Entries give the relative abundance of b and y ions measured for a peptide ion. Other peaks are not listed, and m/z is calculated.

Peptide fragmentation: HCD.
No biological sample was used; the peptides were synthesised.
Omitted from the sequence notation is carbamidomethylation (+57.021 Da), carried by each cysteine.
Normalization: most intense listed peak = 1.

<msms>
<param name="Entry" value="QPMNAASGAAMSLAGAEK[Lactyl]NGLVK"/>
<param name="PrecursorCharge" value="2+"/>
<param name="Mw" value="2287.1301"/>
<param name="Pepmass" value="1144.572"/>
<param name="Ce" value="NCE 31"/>
<mz>987.547 1058.584 1258.700 1389.741 1460.778 530.330 859.488 1675.868 246.181 147.113 1588.836 416.287 613.276 226.119 1171.668 700.308 730.446 930.525 1531.815 1301.598 542.239 828.367 1746.906 757.330 1030.444 1817.943 899.404 1931.985 359.265</mz>
<i>1.00 0.98 0.85 0.73 0.63 0.54 0.53 0.50 0.39 0.33 0.32 0.31 0.26 0.25 0.25 0.24 0.24 0.22 0.18 0.16 0.14 0.13 0.10 0.09 0.07 0.06 0.04 0.04 0.01</i>
<assignment>"y9" "y10" "y12" "y13" "y14" "y5" "y7" "y17" "y2" "y1" "y16" "y4" "b6" "b2" "y11" "b7" "y6" "y8" "y15" "b14" "b5" "b9" "y18" "b8" "b11" "y19" "b10" "y20" "y3"</assignment>
</msms>

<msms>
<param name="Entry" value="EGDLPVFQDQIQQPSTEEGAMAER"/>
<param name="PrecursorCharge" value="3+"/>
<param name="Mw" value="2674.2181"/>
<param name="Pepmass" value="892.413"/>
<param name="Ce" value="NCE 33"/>
<mz>175.119 304.162 415.182 302.098 512.235 187.071 1001.457 375.199</mz>
<i>1.00 0.94 0.59 0.39 0.22 0.20 0.17 0.17</i>
<assignment>"y1" "y2" "b4" "b3" "b5" "b2" "b9" "y3"</assignment>
</msms>

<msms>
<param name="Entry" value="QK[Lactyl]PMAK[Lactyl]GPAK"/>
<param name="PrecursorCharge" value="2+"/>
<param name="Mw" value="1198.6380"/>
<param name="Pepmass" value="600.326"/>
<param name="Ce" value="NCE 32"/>
<mz>871.471 322.192 329.182 436.239 572.340 147.113 372.224 426.235 643.377 315.203 527.273 774.418 218.150 1071.587 1053.540 628.312 885.450</mz>
<i>1.00 0.63 0.61 0.41 0.28 0.27 0.21 0.15 0.14 0.11 0.06 0.06 0.04 0.03 0.01 0.01 0.01</i>
<assignment>"y8" "y6²⁺" "b2" "y8²⁺" "y5" "y1" "y4" "b3" "y6" "y3" "b9²⁺" "y7" "y2" "y9" "b9" "b5" "b7"</assignment>
</msms>

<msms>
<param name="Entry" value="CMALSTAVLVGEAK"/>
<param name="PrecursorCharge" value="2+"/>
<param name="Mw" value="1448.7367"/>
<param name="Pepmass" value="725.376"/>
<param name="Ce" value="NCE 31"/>
<mz>363.116 292.078 974.552 1158.673 404.214 503.282 1087.636 616.366 786.472 147.113 887.520 218.150 476.200 715.435 563.232 347.193 645.360 1289.713 834.385 1046.537</mz>
<i>1.00 0.55 0.51 0.24 0.23 0.21 0.19 0.17 0.13 0.12 0.12 0.12 0.09 0.08 0.03 0.02 0.02 0.01 0.01 0.01</i>
<assignment>"b3" "b2" "y10" "y12" "y4" "y5" "y11" "y6" "y8" "y1" "y9" "y2" "b4" "y7" "b5" "y3" "y13²⁺" "y13" "b8" "b10"</assignment>
</msms>

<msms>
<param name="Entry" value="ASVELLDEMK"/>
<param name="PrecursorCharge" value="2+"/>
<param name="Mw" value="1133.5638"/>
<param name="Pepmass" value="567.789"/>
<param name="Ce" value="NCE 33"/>
<mz>877.434 748.391 635.307 522.223 976.502 278.153 159.076 147.113 407.196 1063.534 258.145 387.187 439.220 500.271</mz>
<i>1.00 0.76 0.56 0.40 0.31 0.30 0.21 0.17 0.16 0.13 0.11 0.10 0.04 0.02</i>
<assignment>"y7" "y6" "y5" "y4" "y8" "y2" "b2" "y1" "y3" "y9" "b3" "b4" "y7²⁺" "b5"</assignment>
</msms>

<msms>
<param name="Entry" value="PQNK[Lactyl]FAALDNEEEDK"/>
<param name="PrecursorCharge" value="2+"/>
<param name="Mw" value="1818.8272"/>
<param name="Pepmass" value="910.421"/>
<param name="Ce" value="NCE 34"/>
<mz>226.119 1133.496 1280.564 1062.459 763.310 540.278 991.421 878.337 340.162 262.140 1594.723 520.225 147.113 687.346 1480.680 829.420 391.182 649.268 758.383 1057.531</mz>
<i>1.00 0.83 0.73 0.70 0.68 0.61 0.54 0.52 0.52 0.41 0.36 0.33 0.32 0.19 0.19 0.17 0.17 0.16 0.14 0.13</i>
<assignment>"b2" "y10" "y11" "y9" "y6" "b4" "y8" "y7" "b3" "y2" "y13" "y4" "y1" "b5" "y12" "b7" "y3" "y5" "b6" "b9"</assignment>
</msms>

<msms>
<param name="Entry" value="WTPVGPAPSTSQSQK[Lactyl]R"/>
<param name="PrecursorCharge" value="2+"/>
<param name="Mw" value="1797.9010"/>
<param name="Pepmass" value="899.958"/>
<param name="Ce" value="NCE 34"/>
<mz>1090.549 1315.660 175.119 545.778 1258.639 756.394 1511.781 805.416 288.134 1414.729 906.464 1161.586</mz>
<i>1.00 0.85 0.70 0.63 0.47 0.47 0.30 0.20 0.17 0.15 0.14 0.11</i>
<assignment>"y9" "y12" "y1" "y9²⁺" "y11" "y14²⁺" "y14" "y6" "b2" "y13" "y7" "y10"</assignment>
</msms>

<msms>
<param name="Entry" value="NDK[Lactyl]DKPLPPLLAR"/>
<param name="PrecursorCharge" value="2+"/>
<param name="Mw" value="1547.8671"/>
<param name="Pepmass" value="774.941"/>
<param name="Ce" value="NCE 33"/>
<mz>876.567 666.430 430.193 175.119 1004.661 1119.688 545.220 660.406 779.514 569.377 883.452 230.077 502.834 246.156 333.719 717.919 359.240 770.368 673.315</mz>
<i>1.00 0.36 0.20 0.15 0.11 0.10 0.10 0.08 0.05 0.05 0.04 0.04 0.03 0.02 0.02 0.02 0.02 0.02 0.01</i>
<assignment>"y8" "y6" "b3" "y1" "y9" "y10" "b4" "y11²⁺" "y7" "y5" "b7" "b2" "y9²⁺" "y2" "y6²⁺" "y12²⁺" "y3" "b6" "b5"</assignment>
</msms>

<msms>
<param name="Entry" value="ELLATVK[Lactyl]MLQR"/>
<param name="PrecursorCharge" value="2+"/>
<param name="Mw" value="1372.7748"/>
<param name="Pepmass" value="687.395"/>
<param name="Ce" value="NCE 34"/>
<mz>175.119 947.534 1018.571 243.134 747.418 846.487 1131.655 356.218 547.302 416.262 303.178</mz>
<i>1.00 0.71 0.61 0.56 0.53 0.41 0.34 0.15 0.12 0.11 0.09</i>
<assignment>"y1" "y7" "y8" "b2" "y5" "y6" "y9" "b3" "y4" "y3" "y2"</assignment>
</msms>

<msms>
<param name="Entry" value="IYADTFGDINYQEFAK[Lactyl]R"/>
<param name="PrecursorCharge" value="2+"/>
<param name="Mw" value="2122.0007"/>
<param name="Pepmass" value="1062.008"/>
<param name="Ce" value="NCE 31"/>
<mz>1412.680 1127.548 277.155 175.119 1559.749 1240.632 446.272 850.442 593.341 1013.505 722.383 375.235 1355.659 463.219 348.192 883.383 1660.797 564.266 1110.510 1775.823 711.335 996.467 1846.861 768.356 1005.466 706.844</mz>
<i>1.00 0.95 0.92 0.49 0.48 0.48 0.42 0.41 0.40 0.39 0.34 0.29 0.27 0.21 0.18 0.15 0.14 0.14 0.13 0.13 0.11 0.09 0.06 0.03 0.02 0.01</i>
<assignment>"y11" "y8" "b2" "y1" "y12" "y9" "y3" "y6" "y4" "y7" "y5" "y2" "y10" "b4" "b3" "b8" "y13" "b5" "b10" "y14" "b6" "b9" "y15" "b7" "y16²⁺" "y11²⁺"</assignment>
</msms>

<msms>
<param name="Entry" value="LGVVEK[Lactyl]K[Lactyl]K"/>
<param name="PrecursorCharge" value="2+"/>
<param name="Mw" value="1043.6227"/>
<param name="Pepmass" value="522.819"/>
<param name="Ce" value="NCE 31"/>
<mz>775.456 676.388 931.546 270.181 171.113 547.345 347.229 874.524 147.113 388.232 437.766 369.250 466.277 898.524 698.408</mz>
<i>1.00 0.89 0.72 0.48 0.47 0.31 0.30 0.29 0.28 0.17 0.09 0.04 0.01 0.01 0.01</i>
<assignment>"y5" "y4" "y7" "b3" "b2" "y3" "y2" "y6" "y1" "y5²⁺" "y6²⁺" "b4" "y7²⁺" "b7" "b6"</assignment>
</msms>

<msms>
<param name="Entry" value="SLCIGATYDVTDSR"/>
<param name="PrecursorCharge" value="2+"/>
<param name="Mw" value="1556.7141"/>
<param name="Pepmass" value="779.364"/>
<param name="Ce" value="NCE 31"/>
<mz>1084.491 175.119 262.151 1027.469 201.123 361.154 478.226 956.432 692.321 1197.575 855.384 577.294 474.238 377.178 1357.605 981.435 514.238 1080.503</mz>
<i>1.00 0.59 0.53 0.40 0.40 0.38 0.29 0.26 0.24 0.23 0.22 0.18 0.09 0.08 0.07 0.05 0.04 0.02</i>
<assignment>"y10" "y1" "y2" "y9" "b2" "b3" "y4" "y8" "y6" "y11" "y7" "y5" "b4" "y3" "y12" "b9" "y9²⁺" "b10"</assignment>
</msms>